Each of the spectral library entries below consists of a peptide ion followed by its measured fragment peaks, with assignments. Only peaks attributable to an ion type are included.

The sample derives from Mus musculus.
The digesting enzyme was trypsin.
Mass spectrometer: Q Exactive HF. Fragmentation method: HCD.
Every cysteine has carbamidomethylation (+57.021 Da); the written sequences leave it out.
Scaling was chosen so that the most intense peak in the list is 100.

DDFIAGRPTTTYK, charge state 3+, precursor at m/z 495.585
	147.113 57 [y1]
	203.067 19 [a2]
	231.062 29 [b2]
	285.168 7 [internal AGR]
	310.176 20 [y2]
	378.131 18 [b3]
	462.252 16 [y8^2]
	497.770 100 [y9^2]
	554.312 45 [y10^2]
	627.843 21 [y11^2]
	685.362 20 [y12^2]
	710.373 8 [y6]
	994.532 13 [y9]
Estimated confidence: secure, 99%

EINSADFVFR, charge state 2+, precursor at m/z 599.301
	158.093 5 [y1-17]
	174.087 6 [internal NS-28]
	175.119 31 [y1]
	184.072 6 [internal NS-18]
	202.082 13 [internal NS]
	215.139 100 [a2]
	225.123 16 [b2-18]
	243.134 16 [b2]
	322.188 29 [y2]
	339.167 9 [b3-18]
	421.255 17 [y3]
	426.199 6 [b4-18]
	568.324 50 [y4]
	683.352 51 [y5]
	754.388 46 [y6]
	841.421 51 [y7]
	938.442 18 [y8-17]
	955.465 81 [y8]
Estimated confidence: secure, 99%